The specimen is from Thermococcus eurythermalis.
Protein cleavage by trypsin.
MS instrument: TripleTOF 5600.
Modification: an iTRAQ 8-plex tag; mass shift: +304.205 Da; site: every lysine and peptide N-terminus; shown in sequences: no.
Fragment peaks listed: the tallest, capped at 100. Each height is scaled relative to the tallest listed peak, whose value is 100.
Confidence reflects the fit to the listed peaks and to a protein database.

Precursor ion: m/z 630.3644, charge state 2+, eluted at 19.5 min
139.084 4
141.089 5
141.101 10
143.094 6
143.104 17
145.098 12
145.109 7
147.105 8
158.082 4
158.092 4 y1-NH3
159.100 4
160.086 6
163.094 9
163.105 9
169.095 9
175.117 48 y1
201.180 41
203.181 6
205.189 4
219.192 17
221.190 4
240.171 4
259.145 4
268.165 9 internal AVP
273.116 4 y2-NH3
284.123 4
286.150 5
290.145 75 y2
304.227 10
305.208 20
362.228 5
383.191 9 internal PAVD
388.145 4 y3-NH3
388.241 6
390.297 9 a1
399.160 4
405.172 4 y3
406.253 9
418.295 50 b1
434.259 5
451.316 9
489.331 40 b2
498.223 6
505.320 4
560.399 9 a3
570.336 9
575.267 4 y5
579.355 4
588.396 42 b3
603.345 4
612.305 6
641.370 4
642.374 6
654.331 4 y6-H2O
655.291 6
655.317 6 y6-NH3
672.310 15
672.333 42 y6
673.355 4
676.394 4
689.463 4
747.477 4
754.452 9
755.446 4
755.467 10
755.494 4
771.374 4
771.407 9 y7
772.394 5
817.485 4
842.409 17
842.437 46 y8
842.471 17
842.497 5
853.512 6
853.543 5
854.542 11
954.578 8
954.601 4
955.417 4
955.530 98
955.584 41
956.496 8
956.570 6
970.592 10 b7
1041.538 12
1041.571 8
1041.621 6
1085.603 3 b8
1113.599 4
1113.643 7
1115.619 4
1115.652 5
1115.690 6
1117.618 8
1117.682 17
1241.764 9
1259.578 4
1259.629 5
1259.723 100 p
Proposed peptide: IAVPAVDDR
Match confidence: confident, 99%
Mods: only the fixed ones | Theoretical neutral mass: 1258.7188 Da | Error: -3.6 ppm | Explained intensity: 43% | Cleavages seen: 7 of 8 | Protein's organism: Thermococcus eurythermalis